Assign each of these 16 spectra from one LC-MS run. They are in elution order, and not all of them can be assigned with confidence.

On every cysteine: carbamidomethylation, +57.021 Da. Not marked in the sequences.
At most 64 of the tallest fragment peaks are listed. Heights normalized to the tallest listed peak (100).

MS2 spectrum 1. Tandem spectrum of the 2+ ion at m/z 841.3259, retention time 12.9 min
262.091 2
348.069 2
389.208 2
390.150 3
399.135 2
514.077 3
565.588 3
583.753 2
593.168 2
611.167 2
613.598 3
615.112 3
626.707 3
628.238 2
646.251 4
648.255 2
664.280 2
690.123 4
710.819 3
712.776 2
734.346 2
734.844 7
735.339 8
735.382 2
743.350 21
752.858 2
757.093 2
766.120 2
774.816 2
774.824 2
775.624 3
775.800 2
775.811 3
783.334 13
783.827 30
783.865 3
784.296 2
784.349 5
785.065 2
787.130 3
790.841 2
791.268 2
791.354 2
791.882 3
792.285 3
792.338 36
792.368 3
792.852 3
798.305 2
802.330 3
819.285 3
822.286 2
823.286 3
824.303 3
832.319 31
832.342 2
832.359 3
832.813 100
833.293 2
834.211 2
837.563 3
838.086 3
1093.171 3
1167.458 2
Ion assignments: 399.135 [y3 +S[Phospho]GR]; 712.776 [y11^2]; 646.251 [b5]; 791.268 [y6-H2O]; 628.238 [b5-H2O]; 792.338 [p-H3PO4^2]; 832.319 [p-H2O^2]; 832.813 [p-NH3^2]
Likeliest peptide: QEMQEVQS[Phospho]SRS[Phospho]GR
ID confidence: toss-up
Runners-up: QEMQEVQSS[Phospho]RS[Phospho]GR, long shot; QEMQEVQS[Phospho]S[Phospho]RSGR, long shot
Same sequence; the site is what is uncertain.
Protein: Heterogeneous nuclear ribonucleoproteins A2/B1 (HNRNPA2B1, P22626)

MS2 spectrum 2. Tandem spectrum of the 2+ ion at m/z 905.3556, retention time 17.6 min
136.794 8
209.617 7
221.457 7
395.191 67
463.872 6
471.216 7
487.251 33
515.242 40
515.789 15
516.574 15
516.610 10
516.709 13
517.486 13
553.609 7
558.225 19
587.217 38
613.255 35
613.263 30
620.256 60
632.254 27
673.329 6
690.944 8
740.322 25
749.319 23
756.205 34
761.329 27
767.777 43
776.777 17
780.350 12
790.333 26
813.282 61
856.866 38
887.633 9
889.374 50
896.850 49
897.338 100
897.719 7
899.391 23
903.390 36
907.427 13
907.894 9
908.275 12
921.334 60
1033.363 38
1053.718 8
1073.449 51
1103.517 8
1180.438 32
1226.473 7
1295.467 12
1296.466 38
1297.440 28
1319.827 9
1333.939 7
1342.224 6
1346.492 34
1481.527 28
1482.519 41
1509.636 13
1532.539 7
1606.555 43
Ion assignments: 921.334 [y8]; 1180.438 [y10 +MQ]; 1295.467 [y11 +D]; 1481.527 [y13 +GE]; 776.777 [y14^2 +A]; 515.242 [b6]; 889.374 [b9 +DMQ]; 1606.555 [b15]; 587.217 [y5-H2O]; 767.777 [y14-H2O^2]; 1346.492 [b14-NH3]; 487.251 [a6]; 896.850 [p-NH3^2]; 1482.519 [y13+i]
Likeliest peptide: TGVAGEDMQDNSGTY[Phospho]GK
ID confidence: very likely
Molecular formula: C69H109N20O33PS; Share of listed intensity explained: 33%; Protein: Protein kinase C delta type (PRKCD, Q05655); Residues the ladder does not order: T1-V3, G5-E6, M8-Q9, D10-Y15, G16-K17

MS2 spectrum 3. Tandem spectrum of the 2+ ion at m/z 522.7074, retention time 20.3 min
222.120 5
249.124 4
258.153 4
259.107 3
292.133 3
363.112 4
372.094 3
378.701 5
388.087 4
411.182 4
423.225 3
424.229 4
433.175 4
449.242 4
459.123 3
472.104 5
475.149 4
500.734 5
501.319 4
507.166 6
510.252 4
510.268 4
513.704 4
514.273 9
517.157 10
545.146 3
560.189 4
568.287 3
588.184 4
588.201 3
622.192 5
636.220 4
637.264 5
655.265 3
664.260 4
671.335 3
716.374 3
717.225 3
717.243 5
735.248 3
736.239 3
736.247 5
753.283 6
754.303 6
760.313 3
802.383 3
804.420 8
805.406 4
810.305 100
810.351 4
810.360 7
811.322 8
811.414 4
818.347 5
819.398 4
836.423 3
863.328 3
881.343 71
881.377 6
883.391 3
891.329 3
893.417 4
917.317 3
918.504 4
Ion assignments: 423.225 [y3 +FEK]; 510.252 [y4 +S]; 753.283 [y5 +Y[Phospho]]; 810.305 [y6 +G]; 881.343 [y7 +A]; 292.133 [b3 +YAG]; 622.192 [b5 +Y[Phospho]S]; 736.247 [y5-NH3]; 863.328 [y7-H2O]; 517.157 [b4-H2O]; 513.704 [p-H2O^2]; 372.094 [int AGY[Phospho]]; 388.087 [int GY[Phospho]S]; 459.123 [int AGY[Phospho]S]
Likeliest peptide: YAGY[Phospho]SFEK
ID confidence: near certain
Molecular formula: C46H62N9O17P; Share of listed intensity explained: 51%; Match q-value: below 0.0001; Protein: Mitogen-activated protein kinase 8 (MAPK8, P45983); Residues the ladder does not order: F6-K8

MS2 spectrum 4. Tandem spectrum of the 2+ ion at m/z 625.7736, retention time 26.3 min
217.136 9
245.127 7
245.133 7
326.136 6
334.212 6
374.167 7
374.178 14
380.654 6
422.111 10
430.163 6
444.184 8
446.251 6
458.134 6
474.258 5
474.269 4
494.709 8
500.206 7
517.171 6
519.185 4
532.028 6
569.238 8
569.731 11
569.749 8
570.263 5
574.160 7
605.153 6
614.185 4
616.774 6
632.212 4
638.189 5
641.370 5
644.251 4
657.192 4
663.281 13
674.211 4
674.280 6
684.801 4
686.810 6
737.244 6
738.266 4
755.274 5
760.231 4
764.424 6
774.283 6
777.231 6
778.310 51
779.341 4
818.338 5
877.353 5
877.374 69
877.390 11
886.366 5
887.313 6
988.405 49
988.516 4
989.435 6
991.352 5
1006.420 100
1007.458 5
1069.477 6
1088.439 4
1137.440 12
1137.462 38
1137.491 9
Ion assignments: 663.281 [y5]; 778.310 [y6 +D]; 877.374 [y7 +V]; 1006.420 [y8 +E]; 1137.462 [y9 +M]; 569.238 [y9^2]; 245.133 [b2 +IM]; 374.178 [b3 +E]; 380.654 [y6-H2O^2]; 988.405 [y8-H2O]; 494.709 [y8-H2O^2]; 570.263 [b5-H2O]; 217.136 [a2]; 616.774 [p-H2O^2]; 458.134 [int VDY[Phospho]]; 517.171 [int Y[Phospho]SVS]
Likeliest peptide: IMEVDY[Phospho]SVSK
ID confidence: near certain
Molecular formula: C51H84N11O21PS; Share of listed intensity explained: 58%; Protein: Insulin-like growth factor 2 mRNA-binding protein 2 (IGF2BP2, Q9Y6M1); Residues the ladder does not order: Y6-K10

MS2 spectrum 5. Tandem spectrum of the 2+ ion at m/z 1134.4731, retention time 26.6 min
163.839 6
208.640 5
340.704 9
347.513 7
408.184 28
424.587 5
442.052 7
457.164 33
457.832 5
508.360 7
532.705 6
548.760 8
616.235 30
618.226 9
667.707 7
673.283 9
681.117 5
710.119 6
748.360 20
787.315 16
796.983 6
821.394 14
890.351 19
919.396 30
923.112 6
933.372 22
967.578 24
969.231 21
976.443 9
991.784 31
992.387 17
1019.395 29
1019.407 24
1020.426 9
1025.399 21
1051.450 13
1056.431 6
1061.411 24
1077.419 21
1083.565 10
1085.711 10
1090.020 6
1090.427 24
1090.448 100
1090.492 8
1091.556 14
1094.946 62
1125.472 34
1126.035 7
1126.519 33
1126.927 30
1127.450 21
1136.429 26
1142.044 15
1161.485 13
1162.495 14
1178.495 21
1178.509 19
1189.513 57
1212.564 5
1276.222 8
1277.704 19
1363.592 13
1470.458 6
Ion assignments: 1019.407 [y9]; 1090.448 [y10 +A]; 1189.513 [y11 +V]; 919.396 [y18^2]; 616.235 [b5]; 992.387 [b9]; 1178.495 [b11 +SV]; 673.283 [y13-H2O^2]; 1061.411 [b10-H2O]; 1125.472 [p-H2O^2]
Likeliest peptide: DWENASTTSSVASGTEY[Phospho]TGPK
ID confidence: very likely
Molecular formula: C92H139N24O41P; Share of listed intensity explained: 30%; Protein: Calmodulin-regulated spectrin-associated protein 2 (CAMSAP2, Q08AD1); Residues the ladder does not order: D1-E3, N4-A5, S6-S9, S13-K21

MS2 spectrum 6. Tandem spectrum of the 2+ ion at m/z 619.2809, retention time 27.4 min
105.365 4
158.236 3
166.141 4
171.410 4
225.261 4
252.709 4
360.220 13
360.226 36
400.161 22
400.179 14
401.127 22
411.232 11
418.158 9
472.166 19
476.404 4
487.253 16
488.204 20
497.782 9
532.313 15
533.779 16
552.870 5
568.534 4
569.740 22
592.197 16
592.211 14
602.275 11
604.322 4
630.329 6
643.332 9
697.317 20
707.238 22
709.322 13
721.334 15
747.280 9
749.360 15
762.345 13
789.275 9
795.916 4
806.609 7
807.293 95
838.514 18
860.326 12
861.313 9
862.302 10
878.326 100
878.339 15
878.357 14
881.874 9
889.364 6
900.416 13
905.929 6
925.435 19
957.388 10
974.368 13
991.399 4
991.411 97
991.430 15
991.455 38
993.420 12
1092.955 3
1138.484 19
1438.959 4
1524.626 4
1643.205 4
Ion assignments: 592.197 [y4]; 807.293 [y6 +TN]; 878.326 [y7 +A]; 991.411 [y8 +L]; 1138.484 [y9 +F]; 569.740 [y9^2]; 360.226 [b3 +VFL]; 532.313 [b5 +AT]; 789.275 [y6-H2O]; 860.326 [y7-H2O]; 861.313 [y7-NH3]; 974.368 [y8-NH3]; 418.158 [int TNSD]
Likeliest peptide: VFLATNSDY[Phospho]K
ID confidence: near certain
Molecular formula: C53H81N12O20P; Share of listed intensity explained: 45%; Protein: Cytosolic purine 5'-nucleotidase (NT5C2, P49902); Residues the ladder does not order: S7-K10

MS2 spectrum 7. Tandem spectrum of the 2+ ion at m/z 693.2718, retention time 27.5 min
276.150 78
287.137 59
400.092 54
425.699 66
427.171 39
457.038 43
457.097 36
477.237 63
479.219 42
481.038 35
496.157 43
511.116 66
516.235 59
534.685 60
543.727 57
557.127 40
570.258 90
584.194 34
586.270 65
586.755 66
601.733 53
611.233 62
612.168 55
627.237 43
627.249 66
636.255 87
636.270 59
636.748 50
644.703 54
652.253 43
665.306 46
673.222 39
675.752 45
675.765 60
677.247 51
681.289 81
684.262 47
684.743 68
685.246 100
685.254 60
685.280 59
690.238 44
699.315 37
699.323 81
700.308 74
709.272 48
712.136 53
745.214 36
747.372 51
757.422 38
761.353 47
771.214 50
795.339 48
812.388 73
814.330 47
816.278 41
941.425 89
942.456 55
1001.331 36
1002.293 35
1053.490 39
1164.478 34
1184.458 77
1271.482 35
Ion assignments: 276.150 [y2 +EK]; 570.258 [y4 +YM]; 812.388 [y6 +IE]; 941.425 [y7 +E]; 1184.458 [y8 +Y[Phospho]]; 1271.482 [y9 +S]; 636.255 [y9^2]; 816.278 [b6]; 681.289 [y5-H2O]; 627.249 [y9-H2O^2]; 557.127 [b4-NH3]; 684.262 [p-H2O^2]
Likeliest peptide: NSY[Phospho]EIEYMEK
ID confidence: very likely
Runners-up: NS[Phospho]YEIEYMEK, long shot
Same sequence; the site is what is uncertain.
Molecular formula: C57H85N12O24PS; Share of listed intensity explained: 23%; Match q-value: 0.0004; Protein: Transforming acidic coiled-coil-containing protein 2 (TACC2, O95359); Residues the ladder does not order: I5-E6, Y7-M8, E9-K10

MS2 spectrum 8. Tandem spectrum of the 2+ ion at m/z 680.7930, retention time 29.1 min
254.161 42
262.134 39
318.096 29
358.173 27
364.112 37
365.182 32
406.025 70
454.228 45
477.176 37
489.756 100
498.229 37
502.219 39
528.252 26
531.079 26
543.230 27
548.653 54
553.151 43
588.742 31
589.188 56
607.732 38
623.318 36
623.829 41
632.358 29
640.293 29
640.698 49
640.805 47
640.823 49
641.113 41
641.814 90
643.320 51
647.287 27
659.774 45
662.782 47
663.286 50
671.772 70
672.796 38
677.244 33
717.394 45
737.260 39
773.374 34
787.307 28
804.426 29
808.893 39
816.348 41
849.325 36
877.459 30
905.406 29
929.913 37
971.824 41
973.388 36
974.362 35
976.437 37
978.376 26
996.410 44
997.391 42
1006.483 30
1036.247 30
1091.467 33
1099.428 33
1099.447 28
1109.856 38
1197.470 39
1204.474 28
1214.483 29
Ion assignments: 365.182 [y3 +MSK]; 737.260 [y5 +Y[Phospho]E]; 1204.474 [y9]; 254.161 [b2 +RP]; 996.410 [b7]; 1214.483 [b9 +MS]; 607.732 [b9^2]; 978.376 [b7-H2O]
Likeliest peptide: RPPWSY[Phospho]EMSK
ID confidence: very likely
Molecular formula: C58H86N15O19PS; Share of listed intensity explained: 11%; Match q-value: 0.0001; Protein: Guanine nucleotide-binding protein-like 1 (GNL1, P36915); Residues the ladder does not order: P3-S5, Y6-E7, M8-S9

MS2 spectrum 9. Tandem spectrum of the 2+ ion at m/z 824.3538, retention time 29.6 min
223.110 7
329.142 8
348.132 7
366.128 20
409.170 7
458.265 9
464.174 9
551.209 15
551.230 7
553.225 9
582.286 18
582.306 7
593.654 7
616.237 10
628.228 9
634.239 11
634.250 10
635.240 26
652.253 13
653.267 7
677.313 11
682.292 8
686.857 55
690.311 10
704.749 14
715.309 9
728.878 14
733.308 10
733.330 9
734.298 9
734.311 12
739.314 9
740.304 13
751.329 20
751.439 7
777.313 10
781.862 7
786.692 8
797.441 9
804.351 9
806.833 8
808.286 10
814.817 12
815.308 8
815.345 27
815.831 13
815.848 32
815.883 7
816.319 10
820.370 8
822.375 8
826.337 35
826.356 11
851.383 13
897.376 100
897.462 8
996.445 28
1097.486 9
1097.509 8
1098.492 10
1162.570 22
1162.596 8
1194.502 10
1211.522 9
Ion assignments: 739.314 [y5]; 826.337 [y6 +S]; 897.376 [y7 +A]; 996.445 [y8 +V]; 1097.486 [y9 +T]; 1211.522 [y10 +N]; 366.128 [b3 +SYD]; 551.209 [b5 +AN]; 652.253 [b6 +T]; 751.329 [b7 +V]; 822.375 [b8 +A]; 1194.502 [y10-NH3]; 690.311 [y12-H2O^2]; 634.250 [b6-H2O]; 635.240 [b6-NH3]; 733.308 [b7-H2O]; 734.298 [b7-NH3]; 804.351 [b8-H2O]; 223.110 [a2]; 815.345 [p-H2O^2]; 815.831 [p-NH3^2]; 464.174 [int YDAN]; 815.848 [p-H2O^2+i]; 1098.492 [y9+i]
Likeliest peptide: SYDANTVASFY[Phospho]TTK
ID confidence: near certain
Molecular formula: C70H103N16O28P; Share of listed intensity explained: 51%; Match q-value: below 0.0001; Protein: Chromodomain-helicase-DNA-binding protein 9 (CHD9, Q3L8U1); Residues the ladder does not order: S1-D3, F10-K14

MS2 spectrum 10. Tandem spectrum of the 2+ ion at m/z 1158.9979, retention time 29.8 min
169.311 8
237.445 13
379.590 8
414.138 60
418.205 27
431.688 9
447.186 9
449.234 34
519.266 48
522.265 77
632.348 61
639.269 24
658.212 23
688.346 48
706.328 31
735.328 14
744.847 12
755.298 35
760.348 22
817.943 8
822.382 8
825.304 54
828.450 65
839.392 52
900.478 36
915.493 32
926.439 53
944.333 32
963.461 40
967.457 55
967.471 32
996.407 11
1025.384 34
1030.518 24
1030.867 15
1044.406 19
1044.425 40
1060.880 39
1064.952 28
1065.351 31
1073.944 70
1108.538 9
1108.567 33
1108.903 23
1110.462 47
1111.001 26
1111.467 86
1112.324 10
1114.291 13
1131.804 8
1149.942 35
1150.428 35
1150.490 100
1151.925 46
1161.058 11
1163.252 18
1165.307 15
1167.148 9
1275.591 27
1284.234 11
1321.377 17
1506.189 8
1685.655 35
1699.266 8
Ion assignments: 418.205 [y3 +QDR]; 632.348 [y5 +LT]; 828.450 [y7 +PV]; 915.493 [y8 +S]; 1030.518 [y9 +D]; 1073.944 [y18^2]; 414.138 [b3 +AVY[Phospho]]; 658.212 [b5 +DE]; 944.333 [b8 +QGT]; 1685.655 [b15]; 1064.952 [y18-H2O^2]; 1025.384 [b9-H2O]; 1150.490 [p-NH3^2]
Likeliest peptide: AVY[Phospho]DEQGTVDEDSPVLTQDR
ID confidence: very likely
Molecular formula: C93H146N25O42P; Share of listed intensity explained: 30%; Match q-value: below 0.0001; Protein: DnaJ homolog subfamily C member 9 (DNAJC9, Q8WXX5); Residues the ladder does not order: A1-V2, D4-E5, Q6-T8, V9-E11, P14-V15, L16-T17, Q18-R20

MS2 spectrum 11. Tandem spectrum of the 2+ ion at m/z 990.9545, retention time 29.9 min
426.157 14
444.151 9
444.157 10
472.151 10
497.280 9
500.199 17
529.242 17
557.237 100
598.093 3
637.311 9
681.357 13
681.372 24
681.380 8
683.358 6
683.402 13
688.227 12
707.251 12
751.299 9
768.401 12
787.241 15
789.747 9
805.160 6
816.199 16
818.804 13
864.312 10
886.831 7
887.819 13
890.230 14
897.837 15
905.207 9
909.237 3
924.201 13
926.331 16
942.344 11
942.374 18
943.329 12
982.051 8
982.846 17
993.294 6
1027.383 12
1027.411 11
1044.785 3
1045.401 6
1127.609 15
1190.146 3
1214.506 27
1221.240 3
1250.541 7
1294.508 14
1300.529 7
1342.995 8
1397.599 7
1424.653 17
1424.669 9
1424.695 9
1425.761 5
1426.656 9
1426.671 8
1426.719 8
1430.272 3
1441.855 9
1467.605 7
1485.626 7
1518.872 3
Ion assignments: 497.280 [y4]; 681.372 [y6 +PS]; 768.401 [y7 +S]; 1424.669 [y13]; 444.151 [b3 +ISY[Phospho]]; 557.237 [b4 +I]; 1027.411 [b8]; 1300.529 [b11 +VSS]; 1397.599 [b12 +P]; 751.299 [b6-H2O]; 529.242 [a4]
Likeliest peptide: ISY[Phospho]IPDEEVSSPSPPQR
ID confidence: very likely
Molecular formula: C83H130N21O33P; Share of listed intensity explained: 28%; Protein: Insulin-like growth factor 2 mRNA-binding protein 2 (IGF2BP2, Q9Y6M1); Residues the ladder does not order: I1-Y3, P5-E8, V9-S10, P14-R17

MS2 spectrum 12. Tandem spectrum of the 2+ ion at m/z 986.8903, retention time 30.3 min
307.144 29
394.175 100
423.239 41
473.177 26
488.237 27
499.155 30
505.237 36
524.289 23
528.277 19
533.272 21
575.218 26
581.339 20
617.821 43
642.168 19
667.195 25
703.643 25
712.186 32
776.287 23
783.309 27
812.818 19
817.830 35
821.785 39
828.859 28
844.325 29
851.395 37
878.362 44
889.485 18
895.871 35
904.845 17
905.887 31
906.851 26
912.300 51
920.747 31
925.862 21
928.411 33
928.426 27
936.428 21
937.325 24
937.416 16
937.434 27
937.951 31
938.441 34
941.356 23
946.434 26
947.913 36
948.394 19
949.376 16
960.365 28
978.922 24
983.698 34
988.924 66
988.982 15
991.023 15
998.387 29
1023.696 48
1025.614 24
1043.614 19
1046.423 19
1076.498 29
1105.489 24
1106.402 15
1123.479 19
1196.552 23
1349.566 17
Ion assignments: 307.144 [y2 +CK]; 394.175 [y3 +S]; 948.394 [y7]; 912.300 [b7]; 904.845 [b14-H2O^2]
Likeliest peptide: S[Phospho]LNYCGHIY[Phospho]TPISCK
ID confidence: likely
Runners-up: S[Phospho]LNYCGHIYT[Phospho]PISCK, long shot; SLNY[Phospho]CGHIYT[Phospho]PISCK, long shot
Same sequence; the site is what is uncertain.
Protein: Ubiquitin carboxyl-terminal hydrolase 7 (USP7, Q93009)

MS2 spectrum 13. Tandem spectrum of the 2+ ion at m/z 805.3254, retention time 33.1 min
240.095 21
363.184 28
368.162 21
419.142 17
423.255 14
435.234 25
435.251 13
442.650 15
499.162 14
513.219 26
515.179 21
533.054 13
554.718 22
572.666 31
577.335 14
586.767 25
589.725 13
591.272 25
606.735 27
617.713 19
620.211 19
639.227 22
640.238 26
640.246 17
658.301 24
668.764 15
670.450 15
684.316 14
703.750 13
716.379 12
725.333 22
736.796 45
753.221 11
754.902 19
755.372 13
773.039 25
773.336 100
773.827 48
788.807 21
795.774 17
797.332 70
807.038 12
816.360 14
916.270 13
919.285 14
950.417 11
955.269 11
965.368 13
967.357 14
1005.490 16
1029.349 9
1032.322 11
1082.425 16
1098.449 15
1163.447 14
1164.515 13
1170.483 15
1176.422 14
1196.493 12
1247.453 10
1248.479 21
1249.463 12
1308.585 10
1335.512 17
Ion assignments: 363.184 [y3 +SEK]; 1196.493 [y9]; 736.796 [y11^2 +M[Oxidation]E]; 513.219 [b4]; 916.270 [b6 +CY[Phospho]]; 1029.349 [b7 +I]; 515.179 [b7^2]; 1176.422 [b8 +F]; 1247.453 [b9 +A]
Likeliest peptide: HM[Oxidation]EVCY[Phospho]IFASEK
ID confidence: very likely
Molecular formula: C67H101N16O24PS2; Share of listed intensity explained: 14%; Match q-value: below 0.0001; Protein: Gem-associated protein 4 (GEMIN4, P57678); Residues the ladder does not order: M2-E3, C5-Y6, S10-K12

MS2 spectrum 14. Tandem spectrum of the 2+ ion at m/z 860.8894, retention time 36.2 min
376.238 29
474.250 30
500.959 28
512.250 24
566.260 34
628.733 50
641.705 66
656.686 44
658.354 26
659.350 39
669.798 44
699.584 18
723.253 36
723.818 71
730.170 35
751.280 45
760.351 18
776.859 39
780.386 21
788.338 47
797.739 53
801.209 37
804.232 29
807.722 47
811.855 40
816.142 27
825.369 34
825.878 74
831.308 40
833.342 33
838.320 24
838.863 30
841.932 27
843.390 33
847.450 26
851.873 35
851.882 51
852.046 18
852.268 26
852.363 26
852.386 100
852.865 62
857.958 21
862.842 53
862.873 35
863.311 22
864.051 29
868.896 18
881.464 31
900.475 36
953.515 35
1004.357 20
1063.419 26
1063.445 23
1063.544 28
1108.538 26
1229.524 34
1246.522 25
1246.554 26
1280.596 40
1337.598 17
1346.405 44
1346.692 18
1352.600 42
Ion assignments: 658.354 [y5]; 900.475 [y7 +EL]; 1063.544 [y8 +Y]; 825.369 [y14^2]; 1063.419 [b10]; 852.363 [b9-H3PO4]; 851.882 [p-H2O^2]
Likeliest peptide: APGS[Phospho]AGHYELPWVEK
ID confidence: very likely
Molecular formula: C76H110N19O25P; Share of listed intensity explained: 10%; Protein: Replication factor C subunit 2 (RFC2, P35250); Residues the ladder does not order: P2-H7, E9-L10, P11-K15

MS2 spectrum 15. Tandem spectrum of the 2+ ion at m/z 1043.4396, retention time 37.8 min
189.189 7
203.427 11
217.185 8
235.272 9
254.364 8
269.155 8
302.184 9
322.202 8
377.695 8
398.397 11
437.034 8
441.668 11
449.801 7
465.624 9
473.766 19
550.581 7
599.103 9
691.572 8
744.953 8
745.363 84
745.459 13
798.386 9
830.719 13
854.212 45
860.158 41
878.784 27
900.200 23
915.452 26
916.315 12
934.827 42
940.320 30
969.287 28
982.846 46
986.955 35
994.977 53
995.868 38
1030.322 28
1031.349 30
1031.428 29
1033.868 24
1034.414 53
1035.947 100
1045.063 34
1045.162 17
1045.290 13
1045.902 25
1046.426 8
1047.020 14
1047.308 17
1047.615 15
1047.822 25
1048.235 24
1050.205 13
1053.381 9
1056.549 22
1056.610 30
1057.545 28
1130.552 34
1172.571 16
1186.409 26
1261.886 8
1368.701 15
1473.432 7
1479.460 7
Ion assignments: 745.363 [y6]; 1056.549 [y9 +PTL]; 1030.322 [b8]; 1057.545 [y9+i]
Likeliest peptide: DRGPMY[Phospho]DDPTLPEGWTR
ID confidence: toss-up

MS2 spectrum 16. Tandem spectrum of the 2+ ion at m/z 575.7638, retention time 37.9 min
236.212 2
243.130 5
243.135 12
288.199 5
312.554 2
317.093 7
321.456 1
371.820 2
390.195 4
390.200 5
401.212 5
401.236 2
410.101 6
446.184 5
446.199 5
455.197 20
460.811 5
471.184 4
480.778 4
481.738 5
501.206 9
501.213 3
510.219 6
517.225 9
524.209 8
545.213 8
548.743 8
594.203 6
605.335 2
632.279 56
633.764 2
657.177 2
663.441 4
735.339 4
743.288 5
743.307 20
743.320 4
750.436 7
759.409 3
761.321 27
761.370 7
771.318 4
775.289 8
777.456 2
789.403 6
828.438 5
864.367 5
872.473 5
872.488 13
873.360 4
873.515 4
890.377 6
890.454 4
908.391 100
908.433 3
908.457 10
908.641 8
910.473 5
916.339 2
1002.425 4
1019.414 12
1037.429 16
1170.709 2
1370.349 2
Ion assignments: 288.199 [y2 +LR]; 632.279 [y4 +TY[Phospho]]; 761.321 [y5 +E]; 908.391 [y6 +F]; 1037.429 [y7 +E]; 243.135 [b2 +LE]; 390.200 [b3 +F]; 743.307 [y5-H2O]; 890.377 [y6-H2O]; 446.184 [y6-NH3^2]; 1019.414 [y7-H2O]; 510.219 [y7-H2O^2]
Likeliest peptide: LEFETY[Phospho]LR
ID confidence: near certain
Molecular formula: C50H76N11O18P; Share of listed intensity explained: 50%; Protein: DNA repair protein complementing XP-C cells (XPC, Q01831); Residues the ladder does not order: T5-Y6, L7-R8

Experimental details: The sample material stems from Homo sapiens. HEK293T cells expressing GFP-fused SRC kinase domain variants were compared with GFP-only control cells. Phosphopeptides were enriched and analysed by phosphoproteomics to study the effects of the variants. Sample conditions: strain: HEK293T; material: cell lysate; extract: TiO2 phosphopeptide enrichment. The proteins were cleaved with trypsin.